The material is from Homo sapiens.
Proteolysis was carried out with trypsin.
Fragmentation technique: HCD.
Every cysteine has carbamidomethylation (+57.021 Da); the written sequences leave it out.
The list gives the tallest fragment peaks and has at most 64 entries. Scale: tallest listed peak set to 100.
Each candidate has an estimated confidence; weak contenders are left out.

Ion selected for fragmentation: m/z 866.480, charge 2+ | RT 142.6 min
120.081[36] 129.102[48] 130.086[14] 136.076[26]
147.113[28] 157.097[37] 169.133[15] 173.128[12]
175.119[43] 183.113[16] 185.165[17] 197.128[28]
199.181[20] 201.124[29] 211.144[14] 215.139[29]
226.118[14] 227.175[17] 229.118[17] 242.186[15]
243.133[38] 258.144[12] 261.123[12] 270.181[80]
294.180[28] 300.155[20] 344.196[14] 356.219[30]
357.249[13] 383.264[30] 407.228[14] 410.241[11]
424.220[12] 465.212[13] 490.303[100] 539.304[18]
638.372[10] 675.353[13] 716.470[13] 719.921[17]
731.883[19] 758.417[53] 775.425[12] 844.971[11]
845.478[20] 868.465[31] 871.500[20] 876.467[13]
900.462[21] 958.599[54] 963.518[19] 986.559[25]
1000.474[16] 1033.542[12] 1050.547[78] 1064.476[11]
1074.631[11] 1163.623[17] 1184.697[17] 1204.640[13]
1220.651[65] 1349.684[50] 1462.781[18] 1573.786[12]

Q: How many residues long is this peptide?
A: Its length is 15 residues.

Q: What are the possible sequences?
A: (+43.01)-LLLEGISSTHVNHLR (very strong, 99%)

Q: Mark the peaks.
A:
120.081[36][?] 129.102[48][a_1] 130.086[14][?] 136.076[26][?]
147.113[28][?] 157.097[37][b_1] 169.133[15][?] 173.128[12][int IS-28]
175.119[43][y_1] 183.113[16][int IS-18] 185.165[17][?] 197.128[28][?]
199.181[20][int LL-28] 201.124[29][int IS] 211.144[14][?] 215.139[29][int LE-28]
226.118[14][?] 227.175[17][int LL] 229.118[17][?] 242.186[15][a_2]
243.133[38][int LE] 258.144[12][int GIS] 261.123[12][?] 270.181[80][b_2]
294.180[28][?] 300.155[20][int LEG] 344.196[14][?] 356.219[30][int LLE]
357.249[13][?] 383.264[30][b_3] 407.228[14][?] 410.241[11][?]
424.220[12][?] 465.212[13][?] 490.303[100][?] 539.304[18][y_4]
638.372[10][y_5] 675.353[13][y_12(2+)] 716.470[13][?] 719.921[17][?]
731.883[19][y_13(2+)] 758.417[53][y_6-17] 775.425[12][y_6] 844.971[11][?]
845.478[20][?] 868.465[31][?] 871.500[20][?] 876.467[13][y_7]
900.462[21][?] 958.599[54][?] 963.518[19][y_8] 986.559[25][?]
1000.474[16][?] 1033.542[12][?] 1050.547[78][y_9] 1064.476[11][?]
1074.631[11][?] 1163.623[17][y_10] 1184.697[17][?] 1204.640[13][?]
1220.651[65][y_11] 1349.684[50][y_12] 1462.781[18][y_13] 1573.786[12][?]

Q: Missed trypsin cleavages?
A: It has none.

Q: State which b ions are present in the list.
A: b1, b2 and b3.